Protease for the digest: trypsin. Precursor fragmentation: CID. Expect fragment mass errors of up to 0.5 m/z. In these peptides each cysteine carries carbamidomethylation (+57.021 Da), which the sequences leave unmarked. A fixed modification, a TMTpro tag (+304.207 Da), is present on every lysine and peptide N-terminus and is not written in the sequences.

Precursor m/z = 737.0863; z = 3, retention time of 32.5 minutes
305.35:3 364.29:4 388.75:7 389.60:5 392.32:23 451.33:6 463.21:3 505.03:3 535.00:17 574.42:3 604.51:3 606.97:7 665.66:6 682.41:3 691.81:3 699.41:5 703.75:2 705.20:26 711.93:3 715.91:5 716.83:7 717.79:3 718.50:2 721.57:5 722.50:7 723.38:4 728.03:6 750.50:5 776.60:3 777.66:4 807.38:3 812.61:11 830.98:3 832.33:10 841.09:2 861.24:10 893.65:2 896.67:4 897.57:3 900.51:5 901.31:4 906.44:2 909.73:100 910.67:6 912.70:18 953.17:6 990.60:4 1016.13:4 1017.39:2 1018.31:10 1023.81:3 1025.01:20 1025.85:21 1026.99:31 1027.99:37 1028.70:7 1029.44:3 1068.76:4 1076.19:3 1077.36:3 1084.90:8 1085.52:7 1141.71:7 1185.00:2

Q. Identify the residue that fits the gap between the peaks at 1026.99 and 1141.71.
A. Taking the difference yields 114.72, in agreement with aspartate (D), residue mass 115.03.

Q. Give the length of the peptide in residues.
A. Its length is 15 residues.

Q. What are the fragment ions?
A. 909.73 = y14++; 1026.99 = b7; 392.32 = b1; 535.00 = y7++; 812.61 = b5 or y12++; 861.24 = y13++; 1018.31 = b14++; 1141.71 = b8; 1068.76 = y7; 896.67 = y5; 364.29 = a1; 777.66 = y4-H2O

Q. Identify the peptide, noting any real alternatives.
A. SPPPELTDTATSTKR
ID confidence: 99%

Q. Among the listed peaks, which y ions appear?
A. y5, y7, y13 and y14.

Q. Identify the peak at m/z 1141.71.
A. The peak at m/z 1141.71 belongs to b8, i.e. the first 8 residues (SPPPELTD), charge 1+.

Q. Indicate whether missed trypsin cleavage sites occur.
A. Cleavage did not occur after K14; the total is 1.

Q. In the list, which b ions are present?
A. b1, b7, b8 and b14.